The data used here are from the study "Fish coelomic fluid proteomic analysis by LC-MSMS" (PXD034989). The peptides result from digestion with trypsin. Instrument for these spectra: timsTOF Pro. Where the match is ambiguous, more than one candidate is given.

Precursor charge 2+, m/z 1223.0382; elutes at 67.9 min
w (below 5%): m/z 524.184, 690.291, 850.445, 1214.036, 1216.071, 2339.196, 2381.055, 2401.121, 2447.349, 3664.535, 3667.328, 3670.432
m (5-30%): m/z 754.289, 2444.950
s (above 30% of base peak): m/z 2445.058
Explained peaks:
ion	m/z
b5	524.184
b7-CH4SO	690.291
b7	754.289
parent-H2O++	1214.036
parent	2445.058
Candidate: M[+15.9949]GTAM[+15.9949]MVPTEDGDLDLTC[+57.0215]TNLK
Conf.: 0.55
Lower-ranked matches: another sequence or form (prob. 0.45)
Neutral mass: 2444.062 Da